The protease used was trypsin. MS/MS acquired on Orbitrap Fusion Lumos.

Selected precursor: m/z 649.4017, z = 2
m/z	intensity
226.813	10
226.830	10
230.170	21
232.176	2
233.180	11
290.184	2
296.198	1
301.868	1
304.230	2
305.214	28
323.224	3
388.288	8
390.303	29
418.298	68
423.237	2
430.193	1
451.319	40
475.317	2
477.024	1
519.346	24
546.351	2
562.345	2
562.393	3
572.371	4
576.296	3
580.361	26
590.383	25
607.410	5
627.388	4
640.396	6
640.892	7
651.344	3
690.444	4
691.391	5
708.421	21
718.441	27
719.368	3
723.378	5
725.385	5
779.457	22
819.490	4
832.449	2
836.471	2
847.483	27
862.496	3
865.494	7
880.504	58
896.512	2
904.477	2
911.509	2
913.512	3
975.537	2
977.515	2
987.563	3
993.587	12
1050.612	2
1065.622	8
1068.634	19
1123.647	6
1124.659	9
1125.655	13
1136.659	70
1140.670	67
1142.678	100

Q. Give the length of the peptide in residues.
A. The peptide is 7 residues long.

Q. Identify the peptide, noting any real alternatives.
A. (tmtpro)-LTAAGEK(tmtpro)
Confidence: good
Next best: -

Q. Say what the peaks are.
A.
whole tag: 305.214
a1: 390.303
b1: 418.298
y1: 451.319
b2: 519.346
a3: 562.393
b3-18: 572.371
y2: 580.361
b3: 590.383
precursor-18^2: 640.396
precursor-17^2: 640.892
a5: 690.444
y4-17: 691.391
y4: 708.421
b5: 718.441
y5: 779.457
a6: 819.490
b6: 847.483
y6-18: 862.496
y6: 880.504

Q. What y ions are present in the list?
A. y1, y2, y4, y5 and y6.

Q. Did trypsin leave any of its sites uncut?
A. Count: 0.

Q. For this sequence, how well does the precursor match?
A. Using the theoretical m/z of 649.4022, one obtains an error of -0.8 ppm.

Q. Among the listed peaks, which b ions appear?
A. b1, b2, b3, b5 and b6.